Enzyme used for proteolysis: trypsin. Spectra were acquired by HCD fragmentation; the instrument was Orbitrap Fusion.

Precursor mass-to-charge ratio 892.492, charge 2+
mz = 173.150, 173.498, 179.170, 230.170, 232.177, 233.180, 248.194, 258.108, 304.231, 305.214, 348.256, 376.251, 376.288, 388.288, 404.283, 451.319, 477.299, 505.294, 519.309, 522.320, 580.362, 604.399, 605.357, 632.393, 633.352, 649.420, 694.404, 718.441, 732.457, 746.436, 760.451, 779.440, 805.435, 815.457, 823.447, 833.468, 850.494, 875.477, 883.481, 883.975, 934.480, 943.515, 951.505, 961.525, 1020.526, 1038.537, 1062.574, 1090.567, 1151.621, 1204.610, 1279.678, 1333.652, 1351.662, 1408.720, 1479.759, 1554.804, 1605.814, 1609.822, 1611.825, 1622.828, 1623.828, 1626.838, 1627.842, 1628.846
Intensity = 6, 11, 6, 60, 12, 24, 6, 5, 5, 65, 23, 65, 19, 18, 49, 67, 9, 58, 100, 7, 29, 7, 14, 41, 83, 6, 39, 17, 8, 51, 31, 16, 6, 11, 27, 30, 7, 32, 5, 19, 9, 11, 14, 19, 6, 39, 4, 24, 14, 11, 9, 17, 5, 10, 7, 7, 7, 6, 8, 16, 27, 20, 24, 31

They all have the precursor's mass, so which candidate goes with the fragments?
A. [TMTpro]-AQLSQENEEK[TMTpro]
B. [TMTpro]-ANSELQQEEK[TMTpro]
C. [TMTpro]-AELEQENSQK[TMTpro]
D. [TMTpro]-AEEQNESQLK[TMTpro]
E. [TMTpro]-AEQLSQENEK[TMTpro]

Answer: E
Matched b and y ions by option: 8 for A, 6 for B, 7 for C, 6 for D and 18 for E.

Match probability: 0.90
What each peak is: 258.108 internal EQ, 305.214 whole tag, 348.256 a1, 376.251 b1, 451.319 y1, 477.299 a2, 505.294 b2, 580.362 y2, 605.357 a3, 633.352 b3, 694.404 y3, 718.441 a4, 746.436 b4, 805.435 y4-H2O, 815.457 b5-H2O, 823.447 y4, 833.468 b5, 883.481 parent-H2O++, 883.975 parent-NH3++, 934.480 y5-NH3, 943.515 b6-H2O, 951.505 y5, 961.525 b6, 1020.526 y6-H2O, 1038.537 y6, 1062.574 a7, 1090.567 b7, 1151.621 y7, 1204.610 b8, 1279.678 y8, 1333.652 b9, 1408.720 y9